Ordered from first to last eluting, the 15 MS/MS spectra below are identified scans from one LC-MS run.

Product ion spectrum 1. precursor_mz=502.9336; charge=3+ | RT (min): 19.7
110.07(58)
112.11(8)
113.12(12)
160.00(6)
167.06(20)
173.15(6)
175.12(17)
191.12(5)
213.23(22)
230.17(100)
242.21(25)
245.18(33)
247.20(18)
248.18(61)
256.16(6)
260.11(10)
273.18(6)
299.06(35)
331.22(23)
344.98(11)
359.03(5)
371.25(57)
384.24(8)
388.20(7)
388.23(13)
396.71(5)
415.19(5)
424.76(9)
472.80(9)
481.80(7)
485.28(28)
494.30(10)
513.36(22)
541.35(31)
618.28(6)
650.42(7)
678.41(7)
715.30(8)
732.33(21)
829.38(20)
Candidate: [+229.1629]-TPIHPNDDVNR
Confidence: secure, 99%
Formula: C61[13C]4H104N19[15N]O21
Precursor error: +0.0 ppm
Explained intensity: 44%
Bonds covered: 7 of 10
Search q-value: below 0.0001
Protein's organism: Synechococcus elongatus
Matched peaks:
110.07(58) immonium H
112.11(8) ?
113.12(12) ?
160.00(6) ?
167.06(20) ?
173.15(6) ?
175.12(17) y(1)
191.12(5) ?
213.23(22) ?
230.17(100) cleaved tag
242.21(25) ?
245.18(33) ?
247.20(18) ?
248.18(61) ?
256.16(6) ?
260.11(10) ?
273.18(6) ?
299.06(35) ?
331.22(23) b(1)
344.98(11) ?
359.03(5) ?
371.25(57) ?
384.24(8) ?
388.20(7) ?
388.23(13) y(3)
396.71(5) ?
415.19(5) y(7)++
424.76(9) ?
472.80(9) ?
481.80(7) ?
485.28(28) ?
494.30(10) ?
513.36(22) a(3)
541.35(31) b(3)
618.28(6) y(5)
650.42(7) a(4)
678.41(7) b(4)
715.30(8) y(6)-NH3
732.33(21) y(6)
829.38(20) y(7)

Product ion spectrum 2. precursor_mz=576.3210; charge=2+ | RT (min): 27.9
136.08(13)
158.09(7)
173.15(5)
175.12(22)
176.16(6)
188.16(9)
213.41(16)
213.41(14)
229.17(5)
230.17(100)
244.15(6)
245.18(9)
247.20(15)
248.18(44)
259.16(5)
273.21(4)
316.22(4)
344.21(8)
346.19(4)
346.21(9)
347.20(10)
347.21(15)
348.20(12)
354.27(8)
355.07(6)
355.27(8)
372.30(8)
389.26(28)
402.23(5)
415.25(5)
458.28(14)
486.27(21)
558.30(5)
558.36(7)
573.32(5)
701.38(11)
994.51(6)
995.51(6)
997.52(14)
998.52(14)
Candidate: [+229.1629]-NAASQYLR
Confidence: probable, 90%
Formula: C47[13C]4H83N14[15N]O15
Precursor error: -2.0 ppm
Explained intensity: 34%
Bonds covered: 5 of 7
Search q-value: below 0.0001
Matched peaks:
136.08(13) immonium Y
158.09(7) y(1)-NH3
173.15(5) ?
175.12(22) y(1)
176.16(6) ?
188.16(9) ?
213.41(16) ?
213.41(14) ?
229.17(5) ?
230.17(100) cleaved tag
244.15(6) ?
245.18(9) ?
247.20(15) ?
248.18(44) ?
259.16(5) ?
273.21(4) ?
316.22(4) a(1)
344.21(8) b(1)
346.19(4) ?
346.21(9) ?
347.20(10) ?
347.21(15) ?
348.20(12) ?
354.27(8) ?
355.07(6) ?
355.27(8) ?
372.30(8) ?
389.26(28) ?
402.23(5) ?
415.25(5) b(2)
458.28(14) ?
486.27(21) ?
558.30(5) ?
558.36(7) ?
573.32(5) b(4)
701.38(11) b(5)
994.51(6) ?
995.51(6) ?
997.52(14) ?
998.52(14) ?

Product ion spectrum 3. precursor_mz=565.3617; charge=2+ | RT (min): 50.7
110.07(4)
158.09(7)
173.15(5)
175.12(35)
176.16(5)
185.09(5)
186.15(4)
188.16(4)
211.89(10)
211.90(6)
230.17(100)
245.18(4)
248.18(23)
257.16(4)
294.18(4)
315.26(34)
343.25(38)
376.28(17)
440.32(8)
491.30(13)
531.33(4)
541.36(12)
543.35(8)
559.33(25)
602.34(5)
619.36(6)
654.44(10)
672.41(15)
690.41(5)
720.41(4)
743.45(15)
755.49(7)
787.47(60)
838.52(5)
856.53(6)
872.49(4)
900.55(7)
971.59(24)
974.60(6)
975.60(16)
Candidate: [+229.1629]-LPTLTTVR
Confidence: secure, 99%
Formula: C48[13C]4H93N12[15N]O14
Precursor error: +1.7 ppm
Explained intensity: 56%
Bonds covered: 7 of 7
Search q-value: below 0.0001
Matched peaks:
110.07(4) ?
158.09(7) y(1)-NH3
173.15(5) ?
175.12(35) y(1)
176.16(5) ?
185.09(5) ?
186.15(4) ?
188.16(4) ?
211.89(10) ?
211.90(6) ?
230.17(100) cleaved tag
245.18(4) ?
248.18(23) ?
257.16(4) y(2)-NH3
294.18(4) ?
315.26(34) a(1)
343.25(38) b(1)
376.28(17) ?
440.32(8) ?
491.30(13) ?
531.33(4) ?
541.36(12) b(3)
543.35(8) ?
559.33(25) ?
602.34(5) ?
619.36(6) ?
654.44(10) b(4)
672.41(15) ?
690.41(5) y(6)
720.41(4) ?
743.45(15) ?
755.49(7) b(5)
787.47(60) y(7)
838.52(5) b(6)-H2O
856.53(6) b(6)
872.49(4) ?
900.55(7) ?
971.59(24) ?
974.60(6) ?
975.60(16) ?
Another precursor seems to contribute: [+229.1629]-LSEIAETTQDK[+229.1629]/3 at m/z 564.99, with 376.28 y(1) | 491.30 y(2) | 559.33 b(3) | 619.36 y(3) | 672.41 b(4) | 720.41 y(4) | 743.45 b(5) | 872.49 b(6)

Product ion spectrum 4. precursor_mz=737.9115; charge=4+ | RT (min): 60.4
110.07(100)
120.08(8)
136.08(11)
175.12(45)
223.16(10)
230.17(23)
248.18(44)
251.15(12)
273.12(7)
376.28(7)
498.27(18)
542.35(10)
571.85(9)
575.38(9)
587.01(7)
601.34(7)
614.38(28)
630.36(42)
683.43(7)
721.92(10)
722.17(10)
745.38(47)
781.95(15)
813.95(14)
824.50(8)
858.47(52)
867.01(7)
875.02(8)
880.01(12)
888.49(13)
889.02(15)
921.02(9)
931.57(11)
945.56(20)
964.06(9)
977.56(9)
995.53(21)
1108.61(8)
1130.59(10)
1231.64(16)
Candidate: [+229.1629]-RLDSRPVLQAM[+15.9949]NLTLHLDGAVLDR
Confidence: probable, 90%
Formula: C124[13C]4H219N38[15N]O38S
Precursor error: -2.0 ppm
Explained intensity: 64%
Bonds covered: 8 of 23
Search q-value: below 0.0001
Matched peaks:
110.07(100) immonium H
120.08(8) ?
136.08(11) ?
175.12(45) y(1)
223.16(10) int. LH-CO
230.17(23) cleaved tag
248.18(44) ?
251.15(12) int. LH
273.12(7) y(2)-NH3
376.28(7) ?
498.27(18) y(9)++
542.35(10) ?
571.85(9) ?
575.38(9) ?
587.01(7) ?
601.34(7) ?
614.38(28) b(3)
630.36(42) y(6)
683.43(7) ?
721.92(10) prec-CH4SO++++
722.17(10) prec-CH4SO++++ isotope
745.38(47) y(7)
781.95(15) ?
813.95(14) b(12)++
824.50(8) ?
858.47(52) y(8)
867.01(7) ?
875.02(8) ?
880.01(12) ?
888.49(13) ?
889.02(15) ?
921.02(9) b(14)++
931.57(11) ?
945.56(20) ?
964.06(9) ?
977.56(9) b(15)++
995.53(21) y(9)
1108.61(8) y(10)
1130.59(10) ?
1231.64(16) ?

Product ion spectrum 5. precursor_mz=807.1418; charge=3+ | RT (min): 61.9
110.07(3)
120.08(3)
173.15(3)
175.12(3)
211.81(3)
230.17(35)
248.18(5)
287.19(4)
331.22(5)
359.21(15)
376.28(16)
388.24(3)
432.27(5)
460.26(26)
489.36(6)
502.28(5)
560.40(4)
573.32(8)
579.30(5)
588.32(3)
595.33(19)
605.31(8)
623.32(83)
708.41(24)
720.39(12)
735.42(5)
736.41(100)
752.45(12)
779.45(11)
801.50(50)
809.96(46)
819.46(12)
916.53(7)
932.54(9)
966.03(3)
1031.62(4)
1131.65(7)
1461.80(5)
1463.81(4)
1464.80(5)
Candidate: [+229.1629]-GTNAFVLVK[+229.1629]DDPGSAIK[+229.1629]
Confidence: secure, 99%
Formula: C101[13C]12H186N23[15N]3O31
Precursor error: -2.3 ppm
Explained intensity: 41%
Bonds covered: 12 of 16
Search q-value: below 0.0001
Protein's organism: Synechococcus elongatus
Matched peaks:
110.07(3) ?
120.08(3) immonium F
173.15(3) ?
175.12(3) ?
211.81(3) ?
230.17(35) cleaved tag
248.18(5) ?
287.19(4) b(1)
331.22(5) ?
359.21(15) ?
376.28(16) y(1)
388.24(3) b(2)
432.27(5) ?
460.26(26) ?
489.36(6) y(2)
502.28(5) b(3)
560.40(4) y(3)
573.32(8) b(4)
579.30(5) ?
588.32(3) int. K[+229.1629]DD
595.33(19) ?
605.31(8) ?
623.32(83) ?
708.41(24) ?
720.39(12) b(5)
735.42(5) ?
736.41(100) ?
752.45(12) b(10)++
779.45(11) ?
801.50(50) y(6)
809.96(46) b(11)++
819.46(12) b(6)
916.53(7) y(7)
932.54(9) b(7)
966.03(3) b(15)++
1031.62(4) ?
1131.65(7) ?
1461.80(5) ?
1463.81(4) ?
1464.80(5) ?

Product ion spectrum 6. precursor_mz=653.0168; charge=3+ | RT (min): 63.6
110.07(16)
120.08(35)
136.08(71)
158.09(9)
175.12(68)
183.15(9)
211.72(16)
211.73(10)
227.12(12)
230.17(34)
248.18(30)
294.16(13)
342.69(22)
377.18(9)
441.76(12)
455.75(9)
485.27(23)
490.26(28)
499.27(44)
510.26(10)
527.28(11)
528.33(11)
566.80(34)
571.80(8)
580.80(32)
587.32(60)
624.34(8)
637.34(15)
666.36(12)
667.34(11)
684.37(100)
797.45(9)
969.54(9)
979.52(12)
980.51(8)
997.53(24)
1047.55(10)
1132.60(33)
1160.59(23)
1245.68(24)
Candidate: [+229.1629]-RFETFSYLPPLSDR
Confidence: secure, 99%
Formula: C88[13C]4H138N21[15N]O25
Precursor error: -1.1 ppm
Explained intensity: 77%
Bonds covered: 8 of 13
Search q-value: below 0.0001
Protein's organism: Synechococcus elongatus
Matched peaks:
110.07(16) ?
120.08(35) immonium F
136.08(71) immonium Y
158.09(9) y(1)-NH3
175.12(68) y(1)
183.15(9) ?
211.72(16) ?
211.73(10) ?
227.12(12) ?
230.17(34) cleaved tag
248.18(30) ?
294.16(13) y(5)++
342.69(22) y(6)++
377.18(9) y(3)
441.76(12) ?
455.75(9) b(5)++
485.27(23) ?
490.26(28) y(4)
499.27(44) b(6)++
510.26(10) int. PPLSD
527.28(11) ?
528.33(11) ?
566.80(34) ?
571.80(8) b(7)-H2O++
580.80(32) b(7)++
587.32(60) y(5)
624.34(8) ?
637.34(15) b(8)++
666.36(12) y(6)-H2O
667.34(11) y(6)-NH3
684.37(100) y(6)
797.45(9) y(7)
969.54(9) a(6)
979.52(12) b(6)-H2O
980.51(8) b(6)-NH3
997.53(24) b(6)
1047.55(10) y(9)
1132.60(33) a(7)
1160.59(23) b(7)
1245.68(24) ?

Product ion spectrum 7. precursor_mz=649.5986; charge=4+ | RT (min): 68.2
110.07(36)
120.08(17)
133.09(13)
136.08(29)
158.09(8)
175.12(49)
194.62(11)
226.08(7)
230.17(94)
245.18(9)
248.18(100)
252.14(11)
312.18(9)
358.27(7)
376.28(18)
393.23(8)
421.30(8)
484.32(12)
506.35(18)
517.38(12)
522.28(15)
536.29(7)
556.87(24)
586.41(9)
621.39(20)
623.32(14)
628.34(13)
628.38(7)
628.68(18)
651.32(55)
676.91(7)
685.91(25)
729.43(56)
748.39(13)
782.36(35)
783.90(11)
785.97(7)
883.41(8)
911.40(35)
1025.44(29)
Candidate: [+229.1629]-YEEMENLSEETGIK[+229.1629]PVLR
Confidence: secure, 99%
Formula: C108[13C]8H189N25[15N]2O37S
Precursor error: -0.6 ppm
Explained intensity: 63%
Bonds covered: 14 of 17
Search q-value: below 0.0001
Protein's organism: Synechococcus elongatus
Matched peaks:
110.07(36) ?
120.08(17) ?
133.09(13) ?
136.08(29) immonium Y
158.09(8) y(1)-NH3
175.12(49) y(1)
194.62(11) ?
226.08(7) ?
230.17(94) cleaved tag
245.18(9) ?
248.18(100) ?
252.14(11) ?
312.18(9) ?
358.27(7) ?
376.28(18) ?
393.23(8) b(1)
421.30(8) y(5)++
484.32(12) y(4)
506.35(18) y(7)++
517.38(12) ?
522.28(15) b(2)
536.29(7) ?
556.87(24) y(8)++
586.41(9) ?
621.39(20) y(9)++
623.32(14) a(3)
628.34(13) ?
628.38(7) ?
628.68(18) ?
651.32(55) b(3)
676.91(7) y(10)-H2O++
685.91(25) y(10)++
729.43(56) y(11)++
748.39(13) ?
782.36(35) b(4)
783.90(11) ?
785.97(7) y(12)++
883.41(8) a(5)
911.40(35) b(5)
1025.44(29) b(6)

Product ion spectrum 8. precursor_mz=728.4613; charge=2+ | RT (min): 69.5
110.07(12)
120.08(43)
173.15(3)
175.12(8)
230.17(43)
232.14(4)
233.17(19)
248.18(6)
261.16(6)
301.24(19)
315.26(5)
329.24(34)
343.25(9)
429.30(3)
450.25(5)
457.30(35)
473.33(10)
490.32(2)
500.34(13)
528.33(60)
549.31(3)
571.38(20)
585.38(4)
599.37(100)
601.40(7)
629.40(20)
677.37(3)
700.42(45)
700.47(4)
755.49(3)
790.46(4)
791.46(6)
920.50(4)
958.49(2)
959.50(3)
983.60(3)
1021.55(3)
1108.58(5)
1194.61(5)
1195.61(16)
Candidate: [+229.1629]-LLELGVEPK[+229.1629]
Confidence: probable, 90%
Formula: C62[13C]8H120N12[15N]2O18
Precursor error: -2.3 ppm
Explained intensity: 13%
Bonds covered: 4 of 8
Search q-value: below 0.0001
Matched peaks:
110.07(12) ?
120.08(43) ?
173.15(3) ?
175.12(8) ?
230.17(43) cleaved tag
232.14(4) ?
233.17(19) ?
248.18(6) ?
261.16(6) ?
301.24(19) ?
315.26(5) a(1)
329.24(34) ?
343.25(9) b(1)
429.30(3) ?
450.25(5) ?
457.30(35) ?
473.33(10) y(2)
490.32(2) ?
500.34(13) ?
528.33(60) ?
549.31(3) ?
571.38(20) ?
585.38(4) b(3)
599.37(100) ?
601.40(7) ?
629.40(20) ?
677.37(3) ?
700.42(45) ?
700.47(4) ?
755.49(3) b(5)
790.46(4) ?
791.46(6) ?
920.50(4) ?
958.49(2) ?
959.50(3) ?
983.60(3) b(7)
1021.55(3) ?
1108.58(5) ?
1194.61(5) ?
1195.61(16) ?

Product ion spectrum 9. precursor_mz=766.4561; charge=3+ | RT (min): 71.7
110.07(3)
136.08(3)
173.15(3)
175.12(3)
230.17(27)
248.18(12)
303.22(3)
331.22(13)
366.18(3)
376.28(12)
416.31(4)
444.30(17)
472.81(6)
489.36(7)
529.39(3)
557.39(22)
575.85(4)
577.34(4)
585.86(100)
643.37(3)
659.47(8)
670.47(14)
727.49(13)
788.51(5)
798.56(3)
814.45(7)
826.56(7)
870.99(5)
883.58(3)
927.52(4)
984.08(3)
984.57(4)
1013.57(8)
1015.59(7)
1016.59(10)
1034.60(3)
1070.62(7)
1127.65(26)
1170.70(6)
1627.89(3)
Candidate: [+229.1629]-TLLLGVGEDPEREGLLK[+229.1629]
Confidence: secure, 99%
Formula: C97[13C]8H179N23[15N]2O31
Precursor error: +2.5 ppm
Explained intensity: 84%
Bonds covered: 14 of 16
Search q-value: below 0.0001
Protein's organism: Synechococcus elongatus
Matched peaks:
110.07(3) ?
136.08(3) ?
173.15(3) ?
175.12(3) ?
230.17(27) cleaved tag
248.18(12) ?
303.22(3) a(1)
331.22(13) b(1)
366.18(3) ?
376.28(12) y(1)
416.31(4) a(2)
444.30(17) b(2)
472.81(6) y(6)++
489.36(7) y(2)
529.39(3) a(3)
557.39(22) b(3)
575.85(4) ?
577.34(4) y(8)-NH3++
585.86(100) y(8)++
643.37(3) y(9)++
659.47(8) y(4)
670.47(14) b(4)
727.49(13) b(5)
788.51(5) y(5)
798.56(3) a(6)
814.45(7) y(13)++
826.56(7) b(6)
870.99(5) y(14)++
883.58(3) b(7)
927.52(4) y(15)++
984.08(3) y(16)++
984.57(4) y(16)++ isotope
1013.57(8) ?
1015.59(7) ?
1016.59(10) ?
1034.60(3) ?
1070.62(7) ?
1127.65(26) b(9)
1170.70(6) y(8)
1627.89(3) y(13)

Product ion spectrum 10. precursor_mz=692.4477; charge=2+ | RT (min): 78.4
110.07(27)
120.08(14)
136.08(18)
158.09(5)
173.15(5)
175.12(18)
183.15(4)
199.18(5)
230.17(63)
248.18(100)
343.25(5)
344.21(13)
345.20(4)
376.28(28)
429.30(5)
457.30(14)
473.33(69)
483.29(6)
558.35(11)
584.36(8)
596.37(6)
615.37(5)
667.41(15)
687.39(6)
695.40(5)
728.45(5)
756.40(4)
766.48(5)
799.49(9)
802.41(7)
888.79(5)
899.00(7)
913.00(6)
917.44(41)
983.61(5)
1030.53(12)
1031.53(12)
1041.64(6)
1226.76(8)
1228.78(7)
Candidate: [+229.1629]-INSAIAIAILR
Confidence: probable, 90%
Formula: C60[13C]4H115N16[15N]O16
Precursor error: -0.3 ppm
Explained intensity: 23%
Bonds covered: 7 of 10
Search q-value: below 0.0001
Protein's organism: Synechococcus elongatus
Matched peaks:
110.07(27) ?
120.08(14) ?
136.08(18) ?
158.09(5) y(1)-NH3
173.15(5) ?
175.12(18) y(1)
183.15(4) ?
199.18(5) ?
230.17(63) cleaved tag
248.18(100) ?
343.25(5) b(1)
344.21(13) ?
345.20(4) ?
376.28(28) ?
429.30(5) a(2)
457.30(14) b(2)
473.33(69) ?
483.29(6) ?
558.35(11) ?
584.36(8) ?
596.37(6) ?
615.37(5) b(4)
667.41(15) ?
687.39(6) ?
695.40(5) ?
728.45(5) b(5)
756.40(4) ?
766.48(5) ?
799.49(9) b(6)
802.41(7) ?
888.79(5) ?
899.00(7) ?
913.00(6) ?
917.44(41) ?
983.61(5) b(8)
1030.53(12) ?
1031.53(12) ?
1041.64(6) y(10)
1226.76(8) ?
1228.78(7) ?

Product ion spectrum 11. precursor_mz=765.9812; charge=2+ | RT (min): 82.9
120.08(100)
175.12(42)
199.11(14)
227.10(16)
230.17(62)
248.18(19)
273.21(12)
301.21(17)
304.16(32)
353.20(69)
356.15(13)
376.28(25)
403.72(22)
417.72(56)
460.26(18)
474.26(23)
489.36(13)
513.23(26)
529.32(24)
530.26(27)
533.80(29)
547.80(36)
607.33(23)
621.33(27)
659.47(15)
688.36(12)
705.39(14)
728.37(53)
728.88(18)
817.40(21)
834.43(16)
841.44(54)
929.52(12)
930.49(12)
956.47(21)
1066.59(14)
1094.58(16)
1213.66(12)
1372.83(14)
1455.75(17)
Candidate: [+229.1629]-AIDTLEGLLK[+229.1629]
Confidence: probable, 90%
Formula: C64[13C]8H125N13[15N]2O20
Precursor error: +2.9 ppm
Explained intensity: 17%
Bonds covered: 6 of 9
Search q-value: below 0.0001
Matched peaks:
120.08(100) ?
175.12(42) ?
199.11(14) ?
227.10(16) ?
230.17(62) cleaved tag
248.18(19) ?
273.21(12) a(1)
301.21(17) b(1)
304.16(32) ?
353.20(69) ?
356.15(13) ?
376.28(25) y(1)
403.72(22) ?
417.72(56) ?
460.26(18) ?
474.26(23) ?
489.36(13) y(2)
513.23(26) ?
529.32(24) b(3)
530.26(27) ?
533.80(29) ?
547.80(36) ?
607.33(23) ?
621.33(27) ?
659.47(15) y(4)
688.36(12) ?
705.39(14) ?
728.37(53) ?
728.88(18) ?
817.40(21) ?
834.43(16) ?
841.44(54) ?
929.52(12) b(7)
930.49(12) ?
956.47(21) ?
1066.59(14) ?
1094.58(16) ?
1213.66(12) ?
1372.83(14) ?
1455.75(17) ?
Another precursor seems to contribute: [+229.1629]-GRFDEIFFVDLPTPEER/3 at m/z 766.07, with 175.12 y(1) | 304.16 y(2) | 530.26 y(4) | 705.39 b(4) | 834.43 b(5) | 841.44 y(7) | 956.47 y(8) | 1094.58 b(7) | 1455.75 b(10)

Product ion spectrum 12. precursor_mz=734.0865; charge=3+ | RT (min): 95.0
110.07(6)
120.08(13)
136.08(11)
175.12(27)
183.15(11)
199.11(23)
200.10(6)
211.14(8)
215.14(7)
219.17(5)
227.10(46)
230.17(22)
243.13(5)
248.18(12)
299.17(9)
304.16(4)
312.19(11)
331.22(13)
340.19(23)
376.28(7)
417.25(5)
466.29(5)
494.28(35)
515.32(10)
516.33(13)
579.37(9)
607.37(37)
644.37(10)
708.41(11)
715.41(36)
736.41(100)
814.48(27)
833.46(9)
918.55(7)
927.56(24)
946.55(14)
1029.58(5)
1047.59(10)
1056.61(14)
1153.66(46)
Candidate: [+229.1629]-TYIEPLTPELVAQVIER
Confidence: secure, 99%
Formula: C98[13C]4H167N22[15N]O30
Precursor error: +1.0 ppm
Explained intensity: 91%
Bonds covered: 15 of 16
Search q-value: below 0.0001
Protein's organism: Synechococcus elongatus
Matched peaks:
110.07(6) ?
120.08(13) ?
136.08(11) immonium Y
175.12(27) y(1)
183.15(11) int. PL-CO
199.11(23) int. TP
200.10(6) int. AQ
211.14(8) int. PL
215.14(7) int. LT
219.17(5) ?
227.10(46) int. EP
230.17(22) cleaved tag
243.13(5) int. IE
248.18(12) ?
299.17(9) int. VAQ
304.16(4) y(2)
312.19(11) int. PLT
331.22(13) b(1)
340.19(23) int. IEP
376.28(7) ?
417.25(5) y(3)
466.29(5) a(2)
494.28(35) b(2)
515.32(10) ?
516.33(13) ?
579.37(9) a(3)
607.37(37) b(3)
644.37(10) y(5)
708.41(11) a(4)
715.41(36) y(6)
736.41(100) b(4)
814.48(27) y(7)
833.46(9) b(5)
918.55(7) a(6)
927.56(24) y(8)
946.55(14) b(6)
1029.58(5) b(7)-H2O
1047.59(10) b(7)
1056.61(14) y(9)
1153.66(46) y(10)

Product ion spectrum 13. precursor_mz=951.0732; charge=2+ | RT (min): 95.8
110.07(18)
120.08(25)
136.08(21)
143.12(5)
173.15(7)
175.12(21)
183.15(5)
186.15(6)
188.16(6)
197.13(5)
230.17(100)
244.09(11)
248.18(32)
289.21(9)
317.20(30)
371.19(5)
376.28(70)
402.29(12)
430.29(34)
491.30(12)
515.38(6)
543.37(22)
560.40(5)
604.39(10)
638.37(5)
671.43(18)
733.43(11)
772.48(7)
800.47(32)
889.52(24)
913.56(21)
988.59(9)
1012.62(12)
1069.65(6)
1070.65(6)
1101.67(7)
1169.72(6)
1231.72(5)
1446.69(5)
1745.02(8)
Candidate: [+229.1629]-SLLQELVGVELDK[+229.1629]
Confidence: secure, 99%
Formula: C80[13C]8H151N17[15N]2O26
Precursor error: +1.7 ppm
Explained intensity: 70%
Bonds covered: 12 of 12
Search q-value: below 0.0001
Protein's organism: Synechococcus elongatus
Matched peaks:
110.07(18) ?
120.08(25) ?
136.08(21) ?
143.12(5) ?
173.15(7) ?
175.12(21) ?
183.15(5) ?
186.15(6) ?
188.16(6) ?
197.13(5) ?
230.17(100) cleaved tag
244.09(11) ?
248.18(32) ?
289.21(9) a(1)
317.20(30) b(1)
371.19(5) int. LQE
376.28(70) y(1)
402.29(12) a(2)
430.29(34) b(2)
491.30(12) y(2)
515.38(6) a(3)
543.37(22) b(3)
560.40(5) ?
604.39(10) y(3)
638.37(5) ?
671.43(18) b(4)
733.43(11) y(4)
772.48(7) a(5)
800.47(32) b(5)
889.52(24) y(6)
913.56(21) b(6)
988.59(9) y(7)
1012.62(12) b(7)
1069.65(6) b(8)
1070.65(6) b(8) isotope
1101.67(7) y(8)
1169.72(6) ?
1231.72(5) ?
1446.69(5) ?
1745.02(8) ?

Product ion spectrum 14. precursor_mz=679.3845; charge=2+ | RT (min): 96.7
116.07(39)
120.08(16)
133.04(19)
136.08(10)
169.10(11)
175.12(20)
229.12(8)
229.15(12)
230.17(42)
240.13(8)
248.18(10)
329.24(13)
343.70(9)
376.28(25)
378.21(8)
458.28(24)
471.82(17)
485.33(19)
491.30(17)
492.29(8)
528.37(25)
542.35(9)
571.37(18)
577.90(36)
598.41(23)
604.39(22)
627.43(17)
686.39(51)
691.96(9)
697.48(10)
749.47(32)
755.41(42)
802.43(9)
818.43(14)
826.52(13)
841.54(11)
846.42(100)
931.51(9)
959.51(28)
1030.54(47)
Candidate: [+229.1629]-VEIDC[+57.0215]IAVLP
Confidence: secure, 99%
Formula: C58[13C]4H105N12[15N]O18S
Precursor error: +1.4 ppm
Explained intensity: 48%
Bonds covered: 9 of 9
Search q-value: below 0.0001
Protein's organism: Synechococcus elongatus
Matched peaks:
116.07(39) y(1)
120.08(16) ?
133.04(19) immonium C(cam)
136.08(10) ?
169.10(11) ?
175.12(20) ?
229.12(8) ?
229.15(12) y(2)
230.17(42) cleaved tag
240.13(8) ?
248.18(10) ?
329.24(13) b(1)
343.70(9) ?
376.28(25) ?
378.21(8) ?
458.28(24) b(2)
471.82(17) ?
485.33(19) ?
491.30(17) ?
492.29(8) ?
528.37(25) ?
542.35(9) ?
571.37(18) b(3)
577.90(36) ?
598.41(23) ?
604.39(22) ?
627.43(17) ?
686.39(51) b(4)
691.96(9) ?
697.48(10) ?
749.47(32) ?
755.41(42) ?
802.43(9) ?
818.43(14) a(5)
826.52(13) ?
841.54(11) ?
846.42(100) b(5)
931.51(9) a(6)
959.51(28) b(6)
1030.54(47) b(7)

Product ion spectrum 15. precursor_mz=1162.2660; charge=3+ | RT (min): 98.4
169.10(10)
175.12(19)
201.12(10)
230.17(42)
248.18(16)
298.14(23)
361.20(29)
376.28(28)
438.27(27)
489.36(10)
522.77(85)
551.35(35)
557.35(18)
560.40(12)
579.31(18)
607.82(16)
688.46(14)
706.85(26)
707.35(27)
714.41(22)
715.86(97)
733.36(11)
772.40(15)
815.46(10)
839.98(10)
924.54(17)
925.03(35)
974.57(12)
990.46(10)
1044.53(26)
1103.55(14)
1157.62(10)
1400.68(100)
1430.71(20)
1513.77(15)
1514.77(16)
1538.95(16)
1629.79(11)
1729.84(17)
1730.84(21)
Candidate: [+229.1629]-AHIYTNDLGTDILVTDIPAELQETAAEWR
Confidence: secure, 99%
Formula: C152[13C]4H243N38[15N]O51
Precursor error: +1.1 ppm
Explained intensity: 79%
Bonds covered: 17 of 28
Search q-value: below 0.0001
Protein's organism: Synechococcus elongatus
Matched peaks:
169.10(10) int. PA
175.12(19) y(1)
201.12(10) int. VT
230.17(42) cleaved tag
248.18(16) ?
298.14(23) int. PAE
361.20(29) y(2)
376.28(28) ?
438.27(27) b(2)
489.36(10) ?
522.77(85) b(7)++
551.35(35) b(3)
557.35(18) ?
560.40(12) ?
579.31(18) b(8)++
607.82(16) b(9)++
688.46(14) ?
706.85(26) b(11)-H2O++
707.35(27) b(11)-NH3++
714.41(22) b(4)
715.86(97) b(11)++
733.36(11) y(6)
772.40(15) b(12)++
815.46(10) b(5)
839.98(10) ?
924.54(17) ?
925.03(35) ?
974.57(12) ?
990.46(10) y(8)
1044.53(26) b(7)
1103.55(14) y(9)
1157.62(10) b(8)
1400.68(100) y(12)
1430.71(20) b(11)
1513.77(15) y(13)
1514.77(16) y(13) isotope
1538.95(16) ?
1629.79(11) ?
1729.84(17) y(15)
1730.84(21) y(15) isotope

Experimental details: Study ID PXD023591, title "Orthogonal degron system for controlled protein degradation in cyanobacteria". Species: Synechococcus elongatus PCC 7942 = FACHB-805. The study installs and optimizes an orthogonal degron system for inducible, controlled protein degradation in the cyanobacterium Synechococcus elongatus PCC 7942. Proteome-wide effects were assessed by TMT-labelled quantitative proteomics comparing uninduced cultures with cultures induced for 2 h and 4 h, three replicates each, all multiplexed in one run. The proteins were cleaved with trypsin.